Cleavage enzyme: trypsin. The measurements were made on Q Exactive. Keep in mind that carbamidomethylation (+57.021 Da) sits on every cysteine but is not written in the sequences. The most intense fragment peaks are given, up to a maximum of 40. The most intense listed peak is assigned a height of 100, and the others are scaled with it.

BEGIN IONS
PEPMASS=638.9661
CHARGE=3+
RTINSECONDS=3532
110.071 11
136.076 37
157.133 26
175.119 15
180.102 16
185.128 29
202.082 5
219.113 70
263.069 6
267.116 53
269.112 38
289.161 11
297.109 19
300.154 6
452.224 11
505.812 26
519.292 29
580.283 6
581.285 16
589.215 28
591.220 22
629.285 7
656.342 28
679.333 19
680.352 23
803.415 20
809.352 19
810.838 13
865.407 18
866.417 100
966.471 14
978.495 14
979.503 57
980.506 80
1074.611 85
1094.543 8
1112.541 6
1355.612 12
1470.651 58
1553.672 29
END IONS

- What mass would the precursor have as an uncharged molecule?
  1913.876 Da, from (m/z − 1.00728) × 3.

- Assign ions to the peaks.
  y1 +R = 175.119; y5 = 519.292; y6 +H = 656.342; y7 +F = 803.415; y8 +Y = 966.471; y9 +Q = 1094.543; y11 +TC = 1355.612; y12 +D = 1470.651; y13 2+ +M(+15.99) = 809.352; b2 +LA = 185.128; y13-CH4SO = 1553.672; a2 = 157.133; immonium H = 110.071; immonium Y = 136.076

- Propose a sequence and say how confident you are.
  - LAIM(+15.99)DTCQYFHTTAAR: 99%

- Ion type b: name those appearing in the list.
  b2.

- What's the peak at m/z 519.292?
  m/z 519.292 is assigned as y5, that is, the last 5 residues (TTAAR), charge 1+.

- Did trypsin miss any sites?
  Zero.

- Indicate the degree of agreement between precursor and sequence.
  Using the theoretical m/z of 638.9661, one obtains an error of 0.0 ppm.